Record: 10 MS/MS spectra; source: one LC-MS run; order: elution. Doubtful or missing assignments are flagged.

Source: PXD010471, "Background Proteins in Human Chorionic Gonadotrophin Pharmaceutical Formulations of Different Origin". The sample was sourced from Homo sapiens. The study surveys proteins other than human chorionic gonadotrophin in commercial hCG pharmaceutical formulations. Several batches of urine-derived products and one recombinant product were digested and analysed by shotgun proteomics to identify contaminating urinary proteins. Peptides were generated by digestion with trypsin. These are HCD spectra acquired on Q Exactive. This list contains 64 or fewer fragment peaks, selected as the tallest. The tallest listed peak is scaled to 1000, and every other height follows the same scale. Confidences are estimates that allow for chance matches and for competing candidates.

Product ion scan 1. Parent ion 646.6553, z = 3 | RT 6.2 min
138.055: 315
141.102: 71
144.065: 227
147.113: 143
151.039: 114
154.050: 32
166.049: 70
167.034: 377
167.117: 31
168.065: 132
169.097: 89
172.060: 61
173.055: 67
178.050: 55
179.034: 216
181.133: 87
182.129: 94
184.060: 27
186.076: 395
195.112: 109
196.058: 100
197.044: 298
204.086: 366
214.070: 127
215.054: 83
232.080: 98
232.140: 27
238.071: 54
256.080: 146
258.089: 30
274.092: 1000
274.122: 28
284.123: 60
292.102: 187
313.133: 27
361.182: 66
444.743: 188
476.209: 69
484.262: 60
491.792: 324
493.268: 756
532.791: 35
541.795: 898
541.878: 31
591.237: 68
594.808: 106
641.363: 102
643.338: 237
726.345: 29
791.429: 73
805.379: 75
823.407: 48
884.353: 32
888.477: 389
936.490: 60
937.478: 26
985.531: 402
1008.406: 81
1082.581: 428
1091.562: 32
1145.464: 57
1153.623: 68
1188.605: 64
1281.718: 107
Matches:
- KAPPPSGASQTIK with O-linked sugar of composition HexNAc1Hex1NeuAc1 (+656.228 Da); the site is not settled, 90%
Precursor neutral mass: 1936.944 Da
Labelled peaks: ox HexNAc fragment at 138.06 | internal AP-CO at 141.10 | ox HexNAc fragment at 144.07 | y1 at 147.11 | internal PP-CO at 167.12 | ox HexNAc-2H2O at 168.07 | internal AP at 169.10 | b2-H2O at 182.13 | ox HexNAc-H2O at 186.08 | internal PP at 195.11 | ox HexNAc at 204.09 | ox NeuAc-H2O at 274.09 | ox NeuAc at 292.10 | y9 2+ at 444.74 | y10-H2O 2+ at 484.26 | y10 2+ at 493.27 | y11-H2O 2+ at 532.79 | y11 2+ at 541.80 | Y0 2+ at 641.36 | y8 at 791.43 | y9 at 888.48 | y10 at 985.53 | y11 at 1082.58 | y12 at 1153.62 | Y0 at 1281.72

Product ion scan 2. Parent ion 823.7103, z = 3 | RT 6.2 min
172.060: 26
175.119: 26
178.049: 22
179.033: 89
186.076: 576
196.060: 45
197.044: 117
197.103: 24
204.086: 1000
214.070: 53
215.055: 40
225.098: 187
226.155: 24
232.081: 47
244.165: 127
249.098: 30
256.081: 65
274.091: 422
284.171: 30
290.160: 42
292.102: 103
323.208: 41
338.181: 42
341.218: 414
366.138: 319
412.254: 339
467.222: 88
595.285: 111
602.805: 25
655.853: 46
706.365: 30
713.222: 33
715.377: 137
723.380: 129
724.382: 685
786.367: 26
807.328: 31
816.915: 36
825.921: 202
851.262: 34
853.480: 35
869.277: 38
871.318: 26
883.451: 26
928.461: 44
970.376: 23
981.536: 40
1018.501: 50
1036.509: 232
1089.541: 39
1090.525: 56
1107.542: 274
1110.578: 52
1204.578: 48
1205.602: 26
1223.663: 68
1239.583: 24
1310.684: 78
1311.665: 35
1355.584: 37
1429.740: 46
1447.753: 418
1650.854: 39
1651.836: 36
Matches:
- HSLEQKPTDAPPK + O-linked sugar of composition HexNAc2Hex2NeuAc1 (+1021.360 Da) (site open), 90%
Precursor neutral mass: 2468.109 Da
Labelled peaks: ox HexNAc-H2O at 186.08 | a2 at 197.10 | ox HexNAc at 204.09 | b2 at 225.10 | y2-H2O at 226.16 | y2 at 244.17 | ox NeuAc-H2O at 274.09 | ox NeuAc at 292.10 | y3-H2O at 323.21 | b3 at 338.18 | y3 at 341.22 | ox HexHexNAc at 366.14 | y4 at 412.25 | b4 at 467.22 | b5 at 595.29 | b11 2+ at 602.81 | y12 2+ at 655.85 | b6-NH3 at 706.37 | b6 at 723.38 | Y0 2+ at 724.38 | Y1 2+ at 825.92 | y8 at 853.48 | y9 at 981.54 | b9-H2O at 1018.50 | b9 at 1036.51 | b10-H2O at 1089.54 | b10-NH3 at 1090.53 | b10 at 1107.54 | y10 at 1110.58 | b11 at 1204.58 | y11 at 1223.66 | y12 at 1310.68 | Y0 at 1447.75 | Y1 at 1650.85

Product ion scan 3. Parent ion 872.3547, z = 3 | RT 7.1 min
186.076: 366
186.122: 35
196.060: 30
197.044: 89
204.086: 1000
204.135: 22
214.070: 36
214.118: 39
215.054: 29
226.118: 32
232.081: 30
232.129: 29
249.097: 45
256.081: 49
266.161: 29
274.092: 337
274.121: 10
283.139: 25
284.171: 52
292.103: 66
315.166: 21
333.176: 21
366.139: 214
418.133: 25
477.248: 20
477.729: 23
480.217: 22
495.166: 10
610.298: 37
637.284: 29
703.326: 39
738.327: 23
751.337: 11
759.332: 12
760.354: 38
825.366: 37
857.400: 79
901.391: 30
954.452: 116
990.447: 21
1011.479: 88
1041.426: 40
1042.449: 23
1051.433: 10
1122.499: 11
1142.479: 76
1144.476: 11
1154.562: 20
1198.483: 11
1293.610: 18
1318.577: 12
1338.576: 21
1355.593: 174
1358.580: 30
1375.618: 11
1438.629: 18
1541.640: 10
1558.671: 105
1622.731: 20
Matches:
- NVTSESTC(+57.02)C(+57.02)VAK, glycosylated (about 1257 Da of glycan, composition uncertain), taking the precursor as the M+2 isotope peak, 90%
Precursor neutral mass: 2614.042 Da
Labelled peaks: ox HexNAc-H2O at 186.08 | a2 at 186.12 | ox HexNAc at 204.09 | b2 at 214.12 | b3 at 315.17 | ox HexHexNAc at 366.14 | y4 at 477.25 | y5 at 637.28 | y6 at 738.33 | y7 at 825.37 | y9 at 1041.43 | y10 at 1142.48 | Y0 at 1355.59 | Y1 at 1558.67

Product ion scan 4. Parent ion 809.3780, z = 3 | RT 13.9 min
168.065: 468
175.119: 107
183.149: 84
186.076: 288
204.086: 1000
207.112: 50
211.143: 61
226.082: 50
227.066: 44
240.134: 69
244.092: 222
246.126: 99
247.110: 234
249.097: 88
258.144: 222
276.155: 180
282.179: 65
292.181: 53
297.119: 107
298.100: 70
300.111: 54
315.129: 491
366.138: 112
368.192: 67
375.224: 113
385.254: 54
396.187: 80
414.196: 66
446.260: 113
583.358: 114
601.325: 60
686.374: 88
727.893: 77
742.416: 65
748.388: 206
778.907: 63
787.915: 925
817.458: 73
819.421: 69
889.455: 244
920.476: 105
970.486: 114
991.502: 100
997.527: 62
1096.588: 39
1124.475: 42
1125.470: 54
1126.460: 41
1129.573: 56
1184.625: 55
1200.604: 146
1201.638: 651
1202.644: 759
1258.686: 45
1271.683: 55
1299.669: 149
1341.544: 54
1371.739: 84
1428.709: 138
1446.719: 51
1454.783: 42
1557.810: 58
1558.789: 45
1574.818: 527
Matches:
- C(+57.02)RPIN(+1054.37)ATLAVEK, 90%
Modified residues: carbamidomethylation on C1 and an N-glycan of composition HexNAc2Hex4 on N5; Theoretical neutral mass: 2425.1041 Da; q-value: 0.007; Precursor neutral mass: 2425.112 Da; Residues whose order the peaks leave open: C1-P3, I4-L8, E11-K12
Labelled peaks: ox HexNAc-2H2O at 168.07 | internal PI-CO at 183.15 | ox HexNAc-H2O at 186.08 | ox HexNAc at 204.09 | internal PI at 211.14 | y2-H2O at 258.14 | y2 at 276.16 | b2-NH3 at 300.11 | ox HexHexNAc at 366.14 | y3 at 375.22 | b3-H2O at 396.19 | b3 at 414.20 | y4 at 446.26 | Y0 2+ at 686.37 | Y1 2+ at 787.92 | Y2 2+ at 889.46 | Y3 2+ at 970.49 | b9 at 997.53 | b10 at 1096.59 | Y0 at 1371.74 | Y1 at 1574.82

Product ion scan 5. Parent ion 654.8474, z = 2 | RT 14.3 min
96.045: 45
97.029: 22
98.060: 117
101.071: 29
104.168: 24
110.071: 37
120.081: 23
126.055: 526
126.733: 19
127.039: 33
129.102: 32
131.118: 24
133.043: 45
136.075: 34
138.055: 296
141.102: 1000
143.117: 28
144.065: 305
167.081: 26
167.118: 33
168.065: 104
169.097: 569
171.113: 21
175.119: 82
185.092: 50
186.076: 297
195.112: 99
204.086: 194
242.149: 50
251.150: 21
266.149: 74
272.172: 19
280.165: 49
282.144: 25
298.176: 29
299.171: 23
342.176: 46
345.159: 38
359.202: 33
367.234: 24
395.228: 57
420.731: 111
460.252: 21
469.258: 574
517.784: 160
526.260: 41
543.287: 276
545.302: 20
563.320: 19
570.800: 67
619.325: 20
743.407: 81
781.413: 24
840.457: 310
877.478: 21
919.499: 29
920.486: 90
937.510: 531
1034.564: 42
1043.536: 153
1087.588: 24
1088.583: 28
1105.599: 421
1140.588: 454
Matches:
- APPPSLPSPSR plus O-linked sugar of composition HexNAc1 (+203.079 Da), site not determined, 90%
Precursor neutral mass: 1307.680 Da
Labelled peaks: ox HexNAc fragment at 138.06 | a2 at 141.10 | ox HexNAc fragment at 144.07 | internal PS-H2O at 167.08 | internal PP-CO at 167.12 | ox HexNAc-2H2O at 168.07 | b2 at 169.10 | y1 at 175.12 | internal PS at 185.09 | ox HexNAc-H2O at 186.08 | internal PP at 195.11 | ox HexNAc at 204.09 | b3 at 266.15 | internal PSL-H2O at 280.17 | internal PPS at 282.14 | internal PSL at 298.18 | y3-NH3 at 342.18 | y3 at 359.20 | internal PPSL at 395.23 | y8 2+ at 420.73 | y9-H2O 2+ at 460.25 | y9 2+ at 469.26 | y10 2+ at 517.78 | y5-NH3 at 526.26 | y5 at 543.29 | b6-H2O at 545.30 | b6 at 563.32 | y7 at 743.41 | y8 at 840.46 | y9-H2O at 919.50 | y9-NH3 at 920.49 | y9 at 937.51 | y10 at 1034.56 | Y0 at 1105.60

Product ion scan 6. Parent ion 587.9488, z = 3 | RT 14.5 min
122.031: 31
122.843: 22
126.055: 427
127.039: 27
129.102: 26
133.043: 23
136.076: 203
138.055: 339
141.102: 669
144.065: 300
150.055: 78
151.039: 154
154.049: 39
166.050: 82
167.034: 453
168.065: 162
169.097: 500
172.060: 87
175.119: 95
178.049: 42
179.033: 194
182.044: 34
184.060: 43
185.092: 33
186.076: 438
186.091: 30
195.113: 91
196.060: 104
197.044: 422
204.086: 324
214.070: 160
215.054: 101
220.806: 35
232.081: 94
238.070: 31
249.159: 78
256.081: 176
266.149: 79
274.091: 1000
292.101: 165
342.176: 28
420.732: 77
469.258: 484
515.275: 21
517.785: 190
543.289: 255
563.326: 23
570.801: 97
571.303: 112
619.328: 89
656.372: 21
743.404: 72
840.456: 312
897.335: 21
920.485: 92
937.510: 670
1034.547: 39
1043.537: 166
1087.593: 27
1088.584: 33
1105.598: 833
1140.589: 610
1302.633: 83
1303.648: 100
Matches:
- APPPSLPSPSR plus O-linked sugar of composition HexNAc1Hex1NeuAc1 (+656.228 Da), site not determined, 90%
Precursor neutral mass: 1760.825 Da
Labelled peaks: ox HexNAc fragment at 138.06 | a2 at 141.10 | ox HexNAc fragment at 144.07 | ox HexNAc-2H2O at 168.07 | b2 at 169.10 | y1 at 175.12 | internal PS at 185.09 | ox HexNAc-H2O at 186.08 | internal PP at 195.11 | ox HexNAc at 204.09 | b3 at 266.15 | ox NeuAc-H2O at 274.09 | ox NeuAc at 292.10 | y3-NH3 at 342.18 | y8 2+ at 420.73 | y9 2+ at 469.26 | y10 2+ at 517.79 | y5 at 543.29 | y6 at 656.37 | y7 at 743.40 | y8 at 840.46 | y9-NH3 at 920.49 | y9 at 937.51 | Y0 at 1105.60

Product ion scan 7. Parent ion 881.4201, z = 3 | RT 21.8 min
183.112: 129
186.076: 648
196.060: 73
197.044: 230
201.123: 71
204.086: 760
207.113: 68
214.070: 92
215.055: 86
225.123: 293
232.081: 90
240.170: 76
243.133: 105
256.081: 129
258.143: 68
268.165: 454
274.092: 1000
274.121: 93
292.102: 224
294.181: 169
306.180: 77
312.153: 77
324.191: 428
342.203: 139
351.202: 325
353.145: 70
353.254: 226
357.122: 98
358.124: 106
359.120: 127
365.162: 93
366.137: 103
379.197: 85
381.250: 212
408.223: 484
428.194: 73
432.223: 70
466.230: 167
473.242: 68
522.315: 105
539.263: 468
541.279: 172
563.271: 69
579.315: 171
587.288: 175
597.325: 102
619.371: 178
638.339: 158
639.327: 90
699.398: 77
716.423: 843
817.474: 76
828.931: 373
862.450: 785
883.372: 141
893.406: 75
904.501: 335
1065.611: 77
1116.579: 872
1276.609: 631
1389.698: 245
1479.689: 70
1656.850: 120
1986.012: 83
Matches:
- LSEPGLIC(+57.02)PDSTPPPHLR and O-linked sugar of composition HexNAc1Hex1NeuAc1 (+656.228 Da), position not fixed by the fragments, 90%
Precursor neutral mass: 2641.238 Da
Labelled peaks: b2-H2O at 183.11 | ox HexNAc-H2O at 186.08 | b2 at 201.12 | ox HexNAc at 204.09 | internal PGL at 268.17 | ox NeuAc-H2O at 274.09 | internal IC(+57.02) at 274.12 | ox NeuAc at 292.10 | b3-H2O at 312.15 | ox HexHexNAc at 366.14 | internal PGLI at 381.25 | b5-H2O at 466.23 | y4 at 522.32 | internal PGLIC(+57.02) at 541.28 | b6-H2O at 579.32 | b6 at 597.33 | y5 at 619.37 | internal PGLIC(+57.02)P at 638.34 | y6-NH3 at 699.40 | y6 at 716.42 | y7 at 817.47 | y15 2+ at 828.93 | y8 at 904.50 | y10 at 1116.58 | y11 at 1276.61 | y12 at 1389.70 | y15 at 1656.85 | Y0 at 1986.01

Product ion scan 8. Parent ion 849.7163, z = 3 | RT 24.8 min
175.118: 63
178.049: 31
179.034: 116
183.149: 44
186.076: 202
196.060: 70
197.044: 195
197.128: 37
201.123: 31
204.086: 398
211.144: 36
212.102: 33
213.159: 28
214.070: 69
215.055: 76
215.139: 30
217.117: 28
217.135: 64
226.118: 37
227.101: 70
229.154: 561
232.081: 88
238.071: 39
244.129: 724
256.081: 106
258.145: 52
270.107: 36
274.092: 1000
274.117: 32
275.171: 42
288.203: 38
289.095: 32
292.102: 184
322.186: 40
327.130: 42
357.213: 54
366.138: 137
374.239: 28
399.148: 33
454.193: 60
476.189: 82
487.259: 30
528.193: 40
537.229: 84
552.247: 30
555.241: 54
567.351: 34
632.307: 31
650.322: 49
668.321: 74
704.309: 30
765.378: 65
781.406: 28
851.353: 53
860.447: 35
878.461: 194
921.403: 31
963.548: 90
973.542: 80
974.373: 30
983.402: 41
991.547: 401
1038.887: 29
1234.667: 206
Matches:
- LPGPSDTPILPQ plus O-linked sugar of composition HexNAc2Hex2NeuAc2 (+1312.455 Da), site not determined, 90%
Precursor neutral mass: 2546.127 Da
Labelled peaks: a2 at 183.15 | ox HexNAc-H2O at 186.08 | ox HexNAc at 204.09 | b2 at 211.14 | y2-H2O at 226.12 | y2-NH3 at 227.10 | y2 at 244.13 | ox NeuAc-H2O at 274.09 | ox NeuAc at 292.10 | y3 at 357.21 | ox HexHexNAc at 366.14 | internal PGPSD at 454.19 | ox Hex2HexNAc at 528.19 | internal PGPSDT at 555.24 | y5 at 567.35 | b7 at 668.32 | b8 at 765.38 | b9-H2O at 860.45 | b9 at 878.46 | a10 at 963.55 | b10-H2O at 973.54 | b10 at 991.55 | Y0 at 1234.67

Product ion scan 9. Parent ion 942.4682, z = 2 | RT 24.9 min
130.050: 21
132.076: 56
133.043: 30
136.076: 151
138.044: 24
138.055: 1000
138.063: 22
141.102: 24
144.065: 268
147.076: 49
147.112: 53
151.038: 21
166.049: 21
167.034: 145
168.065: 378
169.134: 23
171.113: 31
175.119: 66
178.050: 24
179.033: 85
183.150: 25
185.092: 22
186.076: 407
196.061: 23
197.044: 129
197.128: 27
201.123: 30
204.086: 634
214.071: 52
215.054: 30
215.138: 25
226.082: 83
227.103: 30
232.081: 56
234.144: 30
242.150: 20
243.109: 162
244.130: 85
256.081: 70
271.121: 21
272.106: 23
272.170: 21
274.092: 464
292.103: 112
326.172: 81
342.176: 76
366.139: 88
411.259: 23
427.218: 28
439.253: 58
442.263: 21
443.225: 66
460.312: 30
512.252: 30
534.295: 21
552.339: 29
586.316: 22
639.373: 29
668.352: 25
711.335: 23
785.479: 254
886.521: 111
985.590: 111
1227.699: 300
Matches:
- NQVTPLDILSK with O-linked sugar of composition HexNAc1Hex1NeuAc1 (+656.228 Da); the site is not settled, 90%
Precursor neutral mass: 1882.922 Da
Labelled peaks: ox HexNAc fragment at 138.06 | ox HexNAc fragment at 144.07 | y1 at 147.11 | ox HexNAc-2H2O at 168.07 | ox HexNAc-H2O at 186.08 | internal VT at 201.12 | ox HexNAc at 204.09 | b2-NH3 at 226.08 | y2 at 234.14 | b2 at 243.11 | ox NeuAc-H2O at 274.09 | ox NeuAc at 292.10 | internal PLD at 326.17 | b3 at 342.18 | ox HexHexNAc at 366.14 | internal VTPL at 411.26 | internal TPLD at 427.22 | internal PLDI at 439.25 | b4 at 443.23 | y4 at 460.31 | internal PLDIL at 552.34 | internal PLDILS at 639.37 | y7 at 785.48 | y8 at 886.52 | y9 at 985.59 | Y0 at 1227.70

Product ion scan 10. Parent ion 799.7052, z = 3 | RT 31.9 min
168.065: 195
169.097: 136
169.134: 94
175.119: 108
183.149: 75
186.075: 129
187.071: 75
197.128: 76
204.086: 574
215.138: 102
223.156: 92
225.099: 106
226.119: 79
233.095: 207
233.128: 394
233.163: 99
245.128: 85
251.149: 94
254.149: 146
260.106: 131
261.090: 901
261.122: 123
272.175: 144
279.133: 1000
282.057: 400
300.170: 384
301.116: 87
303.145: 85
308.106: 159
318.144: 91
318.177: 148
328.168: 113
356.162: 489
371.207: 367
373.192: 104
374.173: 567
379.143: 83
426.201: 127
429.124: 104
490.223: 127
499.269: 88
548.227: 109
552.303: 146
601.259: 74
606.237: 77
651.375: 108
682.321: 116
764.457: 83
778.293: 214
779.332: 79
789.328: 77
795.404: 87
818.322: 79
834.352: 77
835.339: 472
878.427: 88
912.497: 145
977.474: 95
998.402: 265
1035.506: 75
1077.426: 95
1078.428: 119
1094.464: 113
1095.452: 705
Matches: unassigned
Precursor neutral mass: 2396.094 Da